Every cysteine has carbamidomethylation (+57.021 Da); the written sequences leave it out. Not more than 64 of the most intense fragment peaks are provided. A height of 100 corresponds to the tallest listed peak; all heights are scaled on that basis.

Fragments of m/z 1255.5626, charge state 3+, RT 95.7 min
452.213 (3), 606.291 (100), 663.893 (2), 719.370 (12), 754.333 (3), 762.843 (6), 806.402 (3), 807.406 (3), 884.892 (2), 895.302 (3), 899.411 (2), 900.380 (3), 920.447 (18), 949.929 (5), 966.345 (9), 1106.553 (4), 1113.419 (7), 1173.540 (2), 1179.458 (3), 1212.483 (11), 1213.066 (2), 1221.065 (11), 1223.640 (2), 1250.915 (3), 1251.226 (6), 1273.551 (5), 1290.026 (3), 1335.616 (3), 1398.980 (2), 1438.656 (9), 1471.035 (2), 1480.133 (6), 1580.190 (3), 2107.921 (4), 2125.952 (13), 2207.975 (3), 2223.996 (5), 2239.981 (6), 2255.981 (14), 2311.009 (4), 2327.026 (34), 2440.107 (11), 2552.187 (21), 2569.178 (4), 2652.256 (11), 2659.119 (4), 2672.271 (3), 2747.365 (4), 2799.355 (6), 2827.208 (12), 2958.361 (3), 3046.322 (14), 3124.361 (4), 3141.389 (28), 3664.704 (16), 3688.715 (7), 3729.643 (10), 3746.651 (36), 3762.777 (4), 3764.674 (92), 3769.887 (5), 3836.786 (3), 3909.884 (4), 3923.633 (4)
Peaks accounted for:
- y4, 452.213
- y6 +PG, 606.291
- y7 +L, 719.370
- y8 +S, 806.402
- y9 +N, 920.447
- y11 +SV, 1106.553
- y21, 2255.981
- y22 +A, 2327.026
- y23 +I, 2440.107
- y25 +VL, 2652.256
- y26 +F, 2799.355
- b9, 895.302
- b10 +A, 966.345
- b11 +F, 1113.419
- b12 +V, 1212.483
- b14 +LI, 1438.656
- b25, 2659.119
- b29, 3046.322
- y20-NH3, 2107.921
- b22-H2O, 2223.996
- b27-H2O, 2827.208
- b30-H2O, 3141.389
- parent, 3764.674
Peptide call: GSDNDASM(+15.99)TAFVLIAMQEASSVCEQSVNSLPGSM(+15.99)AK (confidence 0.90)
Mods: oxidation on M8 and oxidation on M34 | Molecular formula: C153H250N42O60S4 | Share of listed intensity explained: 64% | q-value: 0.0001

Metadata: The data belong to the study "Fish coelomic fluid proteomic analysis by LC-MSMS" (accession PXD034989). The sample was digested using trypsin. MS/MS acquired on timsTOF Pro.